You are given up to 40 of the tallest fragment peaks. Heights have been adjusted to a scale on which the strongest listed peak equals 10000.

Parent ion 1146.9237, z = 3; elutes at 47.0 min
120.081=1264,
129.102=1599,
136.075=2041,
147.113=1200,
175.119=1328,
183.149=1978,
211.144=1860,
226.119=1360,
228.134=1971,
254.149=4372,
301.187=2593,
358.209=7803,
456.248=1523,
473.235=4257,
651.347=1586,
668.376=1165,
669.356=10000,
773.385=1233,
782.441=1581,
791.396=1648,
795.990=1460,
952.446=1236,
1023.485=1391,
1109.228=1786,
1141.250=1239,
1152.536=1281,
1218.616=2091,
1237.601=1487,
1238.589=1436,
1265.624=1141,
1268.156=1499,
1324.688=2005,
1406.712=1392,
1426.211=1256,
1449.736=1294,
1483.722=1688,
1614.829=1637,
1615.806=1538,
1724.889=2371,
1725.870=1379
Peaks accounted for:
ion	m/z
y1	147.113
y3	301.187
y4	358.209
y5	473.235
y7	669.356
y8	782.441
y22^2	1218.616
y23^2	1268.156
y24^2	1324.688
y26^2	1449.736
y30^2	1614.829
y31^3	1109.228
b2	211.144
b8	791.396
y1-H2O	129.102
b8-H2O	773.385
a2	183.149
parent-NH3^3	1141.250
int PAG	226.119
immonium Y	136.075
Best match: LPAGTTSYLVNQDDEEDLRLVDLVIPVN[Deamidated]GPGK
Assignment confidence: 90%
Close rivals: none found
Mods: deamidation on N28
Elemental formula: C151H244N38O53
Calculated mass: 3437.7566 Da
Share of listed intensity explained: 61%
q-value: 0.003

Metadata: Proteins were subjected to digestion with trypsin. For these measurements the instrument was Q Exactive HF and fragmentation was done by HCD.